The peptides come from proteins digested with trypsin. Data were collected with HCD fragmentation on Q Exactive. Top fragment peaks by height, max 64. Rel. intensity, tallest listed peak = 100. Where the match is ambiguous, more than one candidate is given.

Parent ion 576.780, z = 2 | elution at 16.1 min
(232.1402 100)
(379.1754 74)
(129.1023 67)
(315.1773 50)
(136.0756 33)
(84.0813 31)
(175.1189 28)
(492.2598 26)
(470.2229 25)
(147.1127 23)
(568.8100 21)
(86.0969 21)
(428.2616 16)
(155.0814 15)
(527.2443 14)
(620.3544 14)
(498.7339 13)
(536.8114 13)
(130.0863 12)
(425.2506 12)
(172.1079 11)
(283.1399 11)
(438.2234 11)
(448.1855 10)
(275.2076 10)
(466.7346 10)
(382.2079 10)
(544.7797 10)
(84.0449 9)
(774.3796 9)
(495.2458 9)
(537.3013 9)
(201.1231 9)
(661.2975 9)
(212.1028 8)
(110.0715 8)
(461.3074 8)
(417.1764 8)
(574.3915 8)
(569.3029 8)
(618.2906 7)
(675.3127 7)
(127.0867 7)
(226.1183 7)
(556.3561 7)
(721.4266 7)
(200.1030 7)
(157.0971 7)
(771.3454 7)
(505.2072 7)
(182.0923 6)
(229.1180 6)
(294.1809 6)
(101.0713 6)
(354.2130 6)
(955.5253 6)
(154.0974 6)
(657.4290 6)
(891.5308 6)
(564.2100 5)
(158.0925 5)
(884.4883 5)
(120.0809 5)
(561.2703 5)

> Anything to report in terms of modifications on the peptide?
Yes, report trioxidation on C6 and oxidation on M9.

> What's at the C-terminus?
Residue: arginine (R).

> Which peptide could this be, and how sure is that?
VGGPAC(+47.98)KIM(+15.99)GR
Confidence: highly likely

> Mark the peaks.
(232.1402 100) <y2>
(379.1754 74) <y3>
(129.1023 67) <a2>
(315.1773 50) <y3-CH4SO>
(136.0756 33) <unassigned>
(84.0813 31) <immonium K-NH3>
(175.1189 28) <y1>
(492.2598 26) <y4>
(470.2229 25) <y8 2+>
(147.1127 23) <unassigned>
(568.8100 21) <unassigned>
(86.0969 21) <immonium L/I>
(428.2616 16) <y4-CH4SO>
(155.0814 15) <internal GP>
(527.2443 14) <y10 2+>
(620.3544 14) <y5>
(498.7339 13) <y9 2+>
(536.8114 13) <unassigned>
(130.0863 12) <unassigned>
(425.2506 12) <unassigned>
(172.1079 11) <unassigned>
(283.1399 11) <internal GGPA>
(438.2234 11) <y8-CH4SO 2+>
(448.1855 10) <internal PAC(+47.98)K>
(275.2076 10) <unassigned>
(466.7346 10) <y9-CH4SO 2+>
(382.2079 10) <b5>
(544.7797 10) <parent-CH4SO 2+>
(84.0449 9) <unassigned>
(774.3796 9) <b8>
(495.2458 9) <y10-CH4SO 2+>
(537.3013 9) <unassigned>
(201.1231 9) <unassigned>
(661.2975 9) <b7>
(212.1028 8) <internal GGP>
(110.0715 8) <unassigned>
(461.3074 8) <unassigned>
(417.1764 8) <unassigned>
(574.3915 8) <unassigned>
(569.3029 8) <unassigned>
(618.2906 7) <unassigned>
(675.3127 7) <unassigned>
(127.0867 7) <internal GP-CO>
(226.1183 7) <internal GPA>
(556.3561 7) <y5-CH4SO>
(721.4266 7) <unassigned>
(200.1030 7) <unassigned>
(157.0971 7) <b2>
(771.3454 7) <y6>
(505.2072 7) <unassigned>
(182.0923 6) <unassigned>
(229.1180 6) <unassigned>
(294.1809 6) <unassigned>
(101.0713 6) <unassigned>
(354.2130 6) <a5>
(955.5253 6) <unassigned>
(154.0974 6) <unassigned>
(657.4290 6) <unassigned>
(891.5308 6) <unassigned>
(564.2100 5) <unassigned>
(158.0925 5) <y1-NH3>
(884.4883 5) <unassigned>
(120.0809 5) <unassigned>
(561.2703 5) <internal PAC(+47.98)KI>

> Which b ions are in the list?
b2, b5, b7 and b8.

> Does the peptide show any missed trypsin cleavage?
It contains 1, located after K7.

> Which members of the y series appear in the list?
y1, y2, y3, y4, y5, y6, y8, y9 and y10.